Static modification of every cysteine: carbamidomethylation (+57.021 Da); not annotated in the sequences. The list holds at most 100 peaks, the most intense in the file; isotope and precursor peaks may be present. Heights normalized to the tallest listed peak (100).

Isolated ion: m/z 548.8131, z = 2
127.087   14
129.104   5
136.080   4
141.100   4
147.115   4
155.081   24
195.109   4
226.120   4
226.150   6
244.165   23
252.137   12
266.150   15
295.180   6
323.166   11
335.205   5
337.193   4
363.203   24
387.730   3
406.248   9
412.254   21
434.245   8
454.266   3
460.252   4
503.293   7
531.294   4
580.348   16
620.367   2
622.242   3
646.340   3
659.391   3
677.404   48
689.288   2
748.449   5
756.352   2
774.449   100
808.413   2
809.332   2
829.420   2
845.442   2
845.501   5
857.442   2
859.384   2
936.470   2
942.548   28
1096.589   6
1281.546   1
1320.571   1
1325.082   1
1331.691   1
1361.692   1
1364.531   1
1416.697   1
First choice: GPPAPPPAPAPK
Estimated confidence: 99%
Mods: none | Calculated monoisotopic mass: 1095.6077 Da | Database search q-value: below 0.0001 | Source protein: Zyxin (ZYX, G1TNJ2) | Position in protein: 253-264 | Organism: Oryctolagus cuniculus | Measured neutral mass: 1095.612 Da
Labelled peaks: y1 147.115 | y2 244.165 | y4 412.254 | y6 580.348 | y7 677.404 | y8 774.449 | y8(2+) 387.730 | y9 845.501 | y10 942.548 | b2 155.081 | b3 252.137 | b4 323.166 | y1-18 129.104 | a2 127.087 | a4 295.180 | internal PPA 266.150 | internal PPAP 363.203 | internal PAPPPA 531.294

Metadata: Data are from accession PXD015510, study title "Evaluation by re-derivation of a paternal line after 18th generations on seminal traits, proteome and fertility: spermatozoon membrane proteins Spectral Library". Species: Oryctolagus cuniculus cuniculus. Conditions of this sample: strain: paternal line R; material: spermatozoa. Cleaved with trypsin. These spectra were measured on TripleTOF 5600.